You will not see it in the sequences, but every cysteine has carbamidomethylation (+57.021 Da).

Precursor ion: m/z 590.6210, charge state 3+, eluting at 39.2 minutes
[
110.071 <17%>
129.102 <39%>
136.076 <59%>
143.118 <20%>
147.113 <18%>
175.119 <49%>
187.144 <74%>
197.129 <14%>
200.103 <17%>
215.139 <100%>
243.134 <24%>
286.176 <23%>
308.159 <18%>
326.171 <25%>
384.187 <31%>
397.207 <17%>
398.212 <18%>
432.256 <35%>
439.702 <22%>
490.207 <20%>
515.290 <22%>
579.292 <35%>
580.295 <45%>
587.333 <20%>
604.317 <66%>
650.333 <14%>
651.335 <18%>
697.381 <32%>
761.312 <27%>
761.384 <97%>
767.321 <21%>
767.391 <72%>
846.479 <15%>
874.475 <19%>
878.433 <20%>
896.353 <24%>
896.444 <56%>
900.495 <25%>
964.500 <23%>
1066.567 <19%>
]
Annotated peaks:
m/z 175.119: y1 +R
m/z 432.256: y3 +KE
m/z 384.187: y6++ +YGD
m/z 490.207: b4
m/z 439.702: y7-H2O++
m/z 136.076: imm. Y
Possible identities:
1. RAM(+15.99)DTLGIEYGDKER - probable
Calculated mass: 1768.8414 Da | Mass error: -0.1 ppm | Bond coverage: 4 of 14 | Source protein: Guanine nucleotide-binding protein G(o) subunit alpha (GNAO1, P09471) | Position in protein: 86-100 | Neutral mass: 1768.841 Da | Order not shown by the fragments: R1-D4, T5-E9, Y10-D12, K13-E14

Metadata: Sampled organism(s): Homo sapiens. Experimental condition: clinical group: histologically normal; time: adult; material: frontal cortex; extract: basic reversed-phase peptide fractionation; method: basic reversed-phase fractionation, LTQ Orbitrap Elite; fraction: 24. Peptides were fragmented with HCD.